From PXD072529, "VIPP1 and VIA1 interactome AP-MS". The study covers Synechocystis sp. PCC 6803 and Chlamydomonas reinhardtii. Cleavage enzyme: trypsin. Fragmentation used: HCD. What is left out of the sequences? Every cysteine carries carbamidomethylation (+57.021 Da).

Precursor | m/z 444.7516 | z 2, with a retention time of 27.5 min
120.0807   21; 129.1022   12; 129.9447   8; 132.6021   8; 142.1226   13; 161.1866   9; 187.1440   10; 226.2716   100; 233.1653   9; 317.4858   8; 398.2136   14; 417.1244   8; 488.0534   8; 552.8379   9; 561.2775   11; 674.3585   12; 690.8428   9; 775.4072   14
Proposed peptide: LTLYHNK
How sure: 0.99
Modifications: none; Backbone bonds with an ion: 4 of 6; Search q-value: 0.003; Organism: Chlamydomonas reinhardtii; Measured neutral mass: 887.489 Da; Order not shown by the fragments: H5-K7
Annotated peaks: 129.1022 -> y1-H2O, 187.1440 -> a2, 398.2136 -> y3, 561.2775 -> y4, 674.3585 -> y5, 775.4072 -> y6